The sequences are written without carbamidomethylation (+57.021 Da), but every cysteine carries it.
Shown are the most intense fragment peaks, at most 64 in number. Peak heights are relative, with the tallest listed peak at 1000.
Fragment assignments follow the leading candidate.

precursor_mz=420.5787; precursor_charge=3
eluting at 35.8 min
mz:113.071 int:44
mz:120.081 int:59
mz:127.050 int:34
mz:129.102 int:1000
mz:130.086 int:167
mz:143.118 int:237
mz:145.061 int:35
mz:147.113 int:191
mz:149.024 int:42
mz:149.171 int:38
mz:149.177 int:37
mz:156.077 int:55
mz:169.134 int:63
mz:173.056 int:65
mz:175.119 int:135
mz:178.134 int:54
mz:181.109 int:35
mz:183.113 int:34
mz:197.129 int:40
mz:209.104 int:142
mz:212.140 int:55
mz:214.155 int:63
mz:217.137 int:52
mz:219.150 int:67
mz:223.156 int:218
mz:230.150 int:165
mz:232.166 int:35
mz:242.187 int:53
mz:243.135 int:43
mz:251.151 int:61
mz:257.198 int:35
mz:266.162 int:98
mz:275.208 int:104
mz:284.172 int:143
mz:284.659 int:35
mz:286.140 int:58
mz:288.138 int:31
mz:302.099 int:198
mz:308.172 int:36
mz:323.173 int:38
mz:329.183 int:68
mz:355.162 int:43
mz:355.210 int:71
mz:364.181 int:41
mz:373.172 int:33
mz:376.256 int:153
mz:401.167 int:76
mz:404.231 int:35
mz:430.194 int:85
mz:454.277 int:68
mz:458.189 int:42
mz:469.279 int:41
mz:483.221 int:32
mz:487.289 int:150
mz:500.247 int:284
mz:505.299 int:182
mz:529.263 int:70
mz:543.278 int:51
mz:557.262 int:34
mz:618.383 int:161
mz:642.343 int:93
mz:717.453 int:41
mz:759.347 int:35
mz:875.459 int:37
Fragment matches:
- y1, 147.113
- y2, 275.208
- y3, 376.256
- y4, 505.299
- y5, 618.383
- y6, 717.453
- b2, 242.187
- b5, 543.278
- b6, 642.343
- y1-18, 129.102
- y1-17, 130.086
- y2-18, 257.198
- y4-18, 487.289
- int. GEV, 286.140
- int. N(deam)GE, 302.099
- int. N(deam)GEV, 401.167
- int. KN(deam)GE, 430.194
Possible sequences:
  LKN(deam)GEVIETKK (fairly high, 95%)
Modified residues: deamidation on N3
Calculated monoisotopic mass: 1258.7133 Da
Error: +0.8 ppm
Cleavages seen: 7 of 10
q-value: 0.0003
Source protein: FAD dependent oxidoreductase (glpO, D5RC44)
Position in protein: 208-218
Protein's organism: Fusobacterium nucleatum
Residues whose order the peaks leave open: L1-K2, N3-E5

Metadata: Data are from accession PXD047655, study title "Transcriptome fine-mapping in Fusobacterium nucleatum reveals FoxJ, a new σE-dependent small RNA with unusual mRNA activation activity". The biological source of the sample is Fusobacterium nucleatum subsp. nucleatum ATCC 23726. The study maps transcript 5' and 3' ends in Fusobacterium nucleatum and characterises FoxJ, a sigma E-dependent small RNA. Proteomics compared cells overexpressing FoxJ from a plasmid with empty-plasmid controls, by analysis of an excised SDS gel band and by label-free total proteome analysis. Sample conditions: strain: ATCC 23726; material: cells; genome: NZ_CP028109.1. Digestion of the proteins employed trypsin. Acquisition: HCD on Orbitrap Fusion.